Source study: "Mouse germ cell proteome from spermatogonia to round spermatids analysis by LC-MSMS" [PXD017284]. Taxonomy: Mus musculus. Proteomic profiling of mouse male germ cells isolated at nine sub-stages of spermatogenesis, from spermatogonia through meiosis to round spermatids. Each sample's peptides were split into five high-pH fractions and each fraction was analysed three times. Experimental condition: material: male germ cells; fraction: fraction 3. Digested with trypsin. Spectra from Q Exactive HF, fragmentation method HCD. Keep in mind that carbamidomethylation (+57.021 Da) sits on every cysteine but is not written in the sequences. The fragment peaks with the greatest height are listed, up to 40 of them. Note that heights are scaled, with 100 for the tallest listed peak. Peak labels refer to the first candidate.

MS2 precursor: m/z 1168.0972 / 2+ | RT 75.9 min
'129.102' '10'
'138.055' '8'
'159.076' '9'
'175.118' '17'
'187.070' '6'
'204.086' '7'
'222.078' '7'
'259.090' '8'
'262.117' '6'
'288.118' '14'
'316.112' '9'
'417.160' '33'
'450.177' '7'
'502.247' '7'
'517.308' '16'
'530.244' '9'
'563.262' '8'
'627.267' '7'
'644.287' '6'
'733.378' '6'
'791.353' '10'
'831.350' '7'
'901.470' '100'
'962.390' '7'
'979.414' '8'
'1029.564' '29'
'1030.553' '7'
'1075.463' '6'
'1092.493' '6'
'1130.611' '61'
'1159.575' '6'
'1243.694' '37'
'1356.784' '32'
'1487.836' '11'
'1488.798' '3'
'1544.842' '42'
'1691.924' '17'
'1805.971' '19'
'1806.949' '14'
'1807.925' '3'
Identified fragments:
901.470: y9
1130.611: y11
1544.842: y15
1243.694: y12
417.160: b4
1356.784: y13
1029.564: y10
175.118: y1
1691.924: y16
517.308: y5
288.118: b3
791.353: b7
159.076: b2
530.244: b5
316.112: GEE internal
259.090: EE internal
979.414: b9
962.390: b9-17
502.247: a5
450.177: NFGM internal
831.350: b8-17
644.287: b6
1092.493: b10
262.117: NF internal
187.070: GE internal
733.378: y7
1075.463: b10-17
1159.575: precursor-17^2
Shortlist: {"TGEEINFGMLITKPASEGATLR": "99%"}
Monoisotopic mass: 2334.1889 Da | Mass error: -3.9 ppm | Cleavages seen: 14 of 21 | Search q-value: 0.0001 | Measured neutral mass: 2334.180 Da